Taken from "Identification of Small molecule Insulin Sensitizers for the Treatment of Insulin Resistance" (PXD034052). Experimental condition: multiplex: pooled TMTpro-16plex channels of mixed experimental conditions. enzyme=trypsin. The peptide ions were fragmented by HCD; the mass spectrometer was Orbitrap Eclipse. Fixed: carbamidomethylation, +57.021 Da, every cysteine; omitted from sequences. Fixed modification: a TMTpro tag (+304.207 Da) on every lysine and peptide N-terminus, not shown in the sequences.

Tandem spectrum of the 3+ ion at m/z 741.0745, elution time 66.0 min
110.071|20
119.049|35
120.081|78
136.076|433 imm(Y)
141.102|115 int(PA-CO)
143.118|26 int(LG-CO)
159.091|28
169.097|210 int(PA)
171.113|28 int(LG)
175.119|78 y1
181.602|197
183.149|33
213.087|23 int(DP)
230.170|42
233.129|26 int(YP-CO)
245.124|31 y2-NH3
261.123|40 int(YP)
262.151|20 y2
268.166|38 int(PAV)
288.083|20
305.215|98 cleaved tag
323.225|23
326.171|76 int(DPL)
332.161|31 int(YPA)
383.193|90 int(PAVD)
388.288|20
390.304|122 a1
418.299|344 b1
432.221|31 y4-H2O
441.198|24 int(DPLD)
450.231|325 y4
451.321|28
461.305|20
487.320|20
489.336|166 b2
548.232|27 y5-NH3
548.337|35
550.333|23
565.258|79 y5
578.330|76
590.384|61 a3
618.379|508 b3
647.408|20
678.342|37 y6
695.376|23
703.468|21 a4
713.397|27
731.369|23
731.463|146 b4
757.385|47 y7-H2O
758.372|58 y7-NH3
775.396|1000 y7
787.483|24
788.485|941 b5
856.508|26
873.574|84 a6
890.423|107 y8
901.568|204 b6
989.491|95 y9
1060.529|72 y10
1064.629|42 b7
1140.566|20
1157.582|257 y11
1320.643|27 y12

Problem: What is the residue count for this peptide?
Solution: Its length is 18 residues.

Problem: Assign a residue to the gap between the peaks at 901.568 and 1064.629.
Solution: The observed gap, 163.061, agrees with the residue mass of tyrosine (Y), 163.063.

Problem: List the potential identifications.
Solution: IAELGIYPAVDPLDSTSR
Est. probability: 99%

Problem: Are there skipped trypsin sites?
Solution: Missed sites: 0.

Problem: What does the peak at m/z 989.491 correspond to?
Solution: The ion at m/z 989.491 is y9, corresponding to the last 9 residues (VDPLDSTSR), charge 1+.